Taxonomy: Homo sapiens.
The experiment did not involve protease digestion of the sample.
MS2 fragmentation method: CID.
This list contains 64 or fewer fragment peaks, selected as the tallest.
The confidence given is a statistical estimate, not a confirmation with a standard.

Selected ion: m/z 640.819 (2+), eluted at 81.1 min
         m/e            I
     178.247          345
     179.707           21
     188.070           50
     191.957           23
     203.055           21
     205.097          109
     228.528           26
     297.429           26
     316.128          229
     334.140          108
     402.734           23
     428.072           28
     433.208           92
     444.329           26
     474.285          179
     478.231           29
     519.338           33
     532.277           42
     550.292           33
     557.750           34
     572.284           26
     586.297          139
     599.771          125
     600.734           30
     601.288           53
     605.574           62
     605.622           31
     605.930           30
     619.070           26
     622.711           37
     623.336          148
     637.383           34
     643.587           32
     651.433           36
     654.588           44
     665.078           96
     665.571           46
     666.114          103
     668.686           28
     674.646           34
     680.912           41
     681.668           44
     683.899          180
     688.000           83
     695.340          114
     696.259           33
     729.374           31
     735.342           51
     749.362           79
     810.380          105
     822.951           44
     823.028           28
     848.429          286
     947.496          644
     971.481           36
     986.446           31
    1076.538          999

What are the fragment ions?
y1: 205.10
y2-18: 316.13
y2: 334.14
y3: 433.21
y4: 532.28
b5: 586.30
y5: 695.34
b6: 749.36
b7: 848.43
b8: 947.50
b9: 1076.54

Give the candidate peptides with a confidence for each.
KAWAEYVVEW
Confidence: 0.99
Lower-ranked matches: none

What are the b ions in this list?
b5, b6, b7, b8 and b9.

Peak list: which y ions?
y1, y2, y3, y4 and y5.

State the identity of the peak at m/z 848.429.
At m/z 848.429 the ion is b7, which denotes the first 7 residues (KAWAEYV), charge 1+.

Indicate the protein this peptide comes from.
Small integral membrane protein 15 (SMIM15, Q7Z3B0), residues 5 to 14.